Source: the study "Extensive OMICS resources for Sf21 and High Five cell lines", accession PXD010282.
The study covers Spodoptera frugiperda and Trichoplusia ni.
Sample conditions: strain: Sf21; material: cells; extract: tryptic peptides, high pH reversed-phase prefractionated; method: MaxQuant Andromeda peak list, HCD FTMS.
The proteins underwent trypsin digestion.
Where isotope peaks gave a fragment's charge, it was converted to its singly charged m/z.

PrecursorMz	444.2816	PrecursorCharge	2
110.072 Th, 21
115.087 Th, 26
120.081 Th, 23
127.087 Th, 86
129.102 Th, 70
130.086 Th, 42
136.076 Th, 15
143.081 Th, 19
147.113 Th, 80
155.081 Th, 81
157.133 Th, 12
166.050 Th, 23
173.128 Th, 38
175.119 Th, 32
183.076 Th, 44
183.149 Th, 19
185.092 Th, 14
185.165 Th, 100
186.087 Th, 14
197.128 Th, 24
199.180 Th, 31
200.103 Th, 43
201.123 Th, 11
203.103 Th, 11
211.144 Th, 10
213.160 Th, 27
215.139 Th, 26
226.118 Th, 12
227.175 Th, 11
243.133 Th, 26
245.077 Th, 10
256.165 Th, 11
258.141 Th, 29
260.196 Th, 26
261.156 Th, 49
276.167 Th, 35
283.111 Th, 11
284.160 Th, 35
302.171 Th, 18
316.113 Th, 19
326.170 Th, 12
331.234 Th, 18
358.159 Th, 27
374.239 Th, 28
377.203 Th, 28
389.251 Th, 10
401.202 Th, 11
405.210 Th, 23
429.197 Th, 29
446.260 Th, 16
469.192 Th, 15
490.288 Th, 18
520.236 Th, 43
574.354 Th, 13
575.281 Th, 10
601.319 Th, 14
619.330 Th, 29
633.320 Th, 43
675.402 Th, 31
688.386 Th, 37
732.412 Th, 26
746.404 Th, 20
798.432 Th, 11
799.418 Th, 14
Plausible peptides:
1) VLTTVINK (0.65)
2) TVTVLNIK (0.30)
Measured neutral mass: 886.549 Da
Fragment ions for the leading candidate: 129.102 is y(1)-18, 130.086 is y(1)-17, 147.113 is y(1), 185.165 is a(2), 213.160 is b(2), 261.156 is y(2), 284.160 is internal TTV-18, 302.171 is internal TTV, 374.239 is y(3), 574.354 is y(5), 675.402 is y(6)